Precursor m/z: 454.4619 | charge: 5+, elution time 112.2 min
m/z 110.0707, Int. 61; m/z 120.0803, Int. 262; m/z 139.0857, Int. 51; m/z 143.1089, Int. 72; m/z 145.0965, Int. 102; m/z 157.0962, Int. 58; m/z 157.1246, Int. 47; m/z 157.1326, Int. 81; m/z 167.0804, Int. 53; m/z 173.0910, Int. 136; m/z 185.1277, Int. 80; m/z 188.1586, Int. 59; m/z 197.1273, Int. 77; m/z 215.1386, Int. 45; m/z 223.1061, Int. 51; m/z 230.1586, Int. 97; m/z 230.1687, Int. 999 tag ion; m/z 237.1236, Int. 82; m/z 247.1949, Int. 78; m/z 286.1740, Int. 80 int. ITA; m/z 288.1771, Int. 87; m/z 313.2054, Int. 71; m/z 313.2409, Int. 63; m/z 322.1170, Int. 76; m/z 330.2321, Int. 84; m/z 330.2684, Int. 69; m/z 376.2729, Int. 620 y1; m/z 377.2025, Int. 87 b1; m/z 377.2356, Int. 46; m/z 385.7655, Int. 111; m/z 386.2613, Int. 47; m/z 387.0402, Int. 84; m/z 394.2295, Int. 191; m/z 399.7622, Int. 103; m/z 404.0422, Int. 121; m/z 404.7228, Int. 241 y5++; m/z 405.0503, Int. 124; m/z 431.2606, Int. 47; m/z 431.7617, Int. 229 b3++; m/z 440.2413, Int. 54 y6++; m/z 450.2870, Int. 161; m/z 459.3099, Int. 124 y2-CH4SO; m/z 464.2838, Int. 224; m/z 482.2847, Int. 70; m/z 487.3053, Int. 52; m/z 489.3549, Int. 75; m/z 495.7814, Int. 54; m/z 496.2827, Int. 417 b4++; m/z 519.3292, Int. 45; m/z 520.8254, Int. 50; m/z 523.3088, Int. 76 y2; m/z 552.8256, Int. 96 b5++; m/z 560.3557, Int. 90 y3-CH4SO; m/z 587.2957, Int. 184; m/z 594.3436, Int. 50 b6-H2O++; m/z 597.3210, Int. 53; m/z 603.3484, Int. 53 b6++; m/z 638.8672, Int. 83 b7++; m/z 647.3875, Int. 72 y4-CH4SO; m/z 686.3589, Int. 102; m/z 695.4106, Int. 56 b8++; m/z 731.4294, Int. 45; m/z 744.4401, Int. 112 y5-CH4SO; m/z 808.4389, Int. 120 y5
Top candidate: [TMT6plex]-M[Oxidation]QK[TMT6plex]EITALAPSTM[Oxidation]K[TMT6plex] 0.99
Modifications: a TMT 6/10/11-plex tag on the N-terminus, oxidation on M1, a TMT 6/10/11-plex tag on K3, oxidation on M13 and a TMT 6/10/11-plex tag on K14
Elemental formula: C90[13C]12H177N20[15N]3O29S2
Explained intensity: 48%
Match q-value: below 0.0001
Measured neutral mass: 2267.273 Da

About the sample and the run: The study covers Mus musculus and Rattus norvegicus. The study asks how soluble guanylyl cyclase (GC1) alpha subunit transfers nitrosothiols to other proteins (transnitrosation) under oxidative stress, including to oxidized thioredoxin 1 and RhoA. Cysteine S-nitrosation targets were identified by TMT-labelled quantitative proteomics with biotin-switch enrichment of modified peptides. The digest was prepared with trypsin. Which instrument? Q Exactive HF.